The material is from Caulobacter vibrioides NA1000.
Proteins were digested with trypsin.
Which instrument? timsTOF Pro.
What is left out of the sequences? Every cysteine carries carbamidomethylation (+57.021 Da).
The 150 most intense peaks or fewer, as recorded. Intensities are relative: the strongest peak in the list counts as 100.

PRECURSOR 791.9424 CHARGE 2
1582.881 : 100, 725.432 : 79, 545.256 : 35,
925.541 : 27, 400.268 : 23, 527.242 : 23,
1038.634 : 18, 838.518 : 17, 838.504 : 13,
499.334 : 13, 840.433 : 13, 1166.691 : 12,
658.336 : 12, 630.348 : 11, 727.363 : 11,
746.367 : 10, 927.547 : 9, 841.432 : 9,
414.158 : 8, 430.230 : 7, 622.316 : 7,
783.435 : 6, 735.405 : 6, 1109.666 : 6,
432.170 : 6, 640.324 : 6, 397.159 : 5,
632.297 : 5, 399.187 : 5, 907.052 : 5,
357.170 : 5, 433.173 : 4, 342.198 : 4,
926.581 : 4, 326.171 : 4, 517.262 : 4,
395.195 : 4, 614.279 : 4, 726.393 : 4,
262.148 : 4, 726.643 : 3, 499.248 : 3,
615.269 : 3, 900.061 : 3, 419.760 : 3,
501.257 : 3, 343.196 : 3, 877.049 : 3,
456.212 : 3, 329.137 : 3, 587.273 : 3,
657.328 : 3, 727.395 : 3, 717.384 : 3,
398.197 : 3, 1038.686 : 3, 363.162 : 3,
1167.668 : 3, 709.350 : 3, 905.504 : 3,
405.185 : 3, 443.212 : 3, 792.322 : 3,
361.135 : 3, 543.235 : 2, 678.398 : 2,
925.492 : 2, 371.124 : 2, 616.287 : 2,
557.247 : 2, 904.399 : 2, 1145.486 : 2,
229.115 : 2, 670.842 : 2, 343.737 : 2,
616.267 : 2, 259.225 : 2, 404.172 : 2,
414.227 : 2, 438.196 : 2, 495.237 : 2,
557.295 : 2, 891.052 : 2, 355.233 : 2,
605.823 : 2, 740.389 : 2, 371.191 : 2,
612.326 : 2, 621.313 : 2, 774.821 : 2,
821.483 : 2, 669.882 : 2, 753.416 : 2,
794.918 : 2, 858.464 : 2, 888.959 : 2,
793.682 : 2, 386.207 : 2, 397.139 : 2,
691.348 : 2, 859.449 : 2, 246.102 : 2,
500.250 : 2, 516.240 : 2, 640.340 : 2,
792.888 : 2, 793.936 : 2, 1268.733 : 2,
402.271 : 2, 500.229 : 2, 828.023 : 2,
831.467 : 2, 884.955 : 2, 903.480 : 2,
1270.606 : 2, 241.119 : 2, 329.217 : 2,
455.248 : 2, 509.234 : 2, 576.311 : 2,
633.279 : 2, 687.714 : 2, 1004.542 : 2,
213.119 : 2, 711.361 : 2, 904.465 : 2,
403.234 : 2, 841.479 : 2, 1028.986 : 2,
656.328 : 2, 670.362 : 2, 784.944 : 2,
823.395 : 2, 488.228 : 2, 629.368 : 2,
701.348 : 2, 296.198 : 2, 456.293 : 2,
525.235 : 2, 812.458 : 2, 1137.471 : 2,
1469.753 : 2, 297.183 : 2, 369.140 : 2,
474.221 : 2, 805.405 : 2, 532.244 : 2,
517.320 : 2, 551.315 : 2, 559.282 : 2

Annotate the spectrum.
| m/z | ion |
|---|---|
| 400.268 | y3 |
| 499.334 | y4 |
| 725.432 | y6 |
| 838.518 | y7 |
| 419.760 | y7++ |
| 925.541 | y8 |
| 1038.634 | y9 |
| 1109.666 | y10 |
| 1166.691 | y11 |
| 735.405 | y14++ |
| 229.115 | b2 |
| 474.221 | b5 |
| 545.256 | b6 |
| 658.336 | b7 |
| 858.464 | b9 |
| 821.483 | y7-NH3 |
| 726.393 | y14-H2O++ |
| 399.187 | b4-H2O |
| 456.212 | b5-H2O |
| 527.242 | b6-H2O |
| 640.324 | b7-H2O |
| 727.363 | b8-H2O |
| 840.433 | b9-H2O |
| 517.262 | a6 |
| 630.348 | a7 |
| 783.435 | prec-NH3++ |
| 1582.881 | prec |
| 326.171 | int(PEV) |
| 343.196 | int(TGAL) |
| 361.135 | int(DSTG) |
| 551.315 | int(PEVPK) |
| 841.432 | b9-H2O isotope |

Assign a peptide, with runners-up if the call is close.
IDSTGALSLPEVPKR
How sure: high

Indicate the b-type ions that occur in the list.
b2, b5, b6, b7 and b9.

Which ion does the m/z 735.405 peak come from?
The ion y14++ accounts for m/z 735.405: the last 14 residues (DSTGALSLPEVPKR), charge 2+.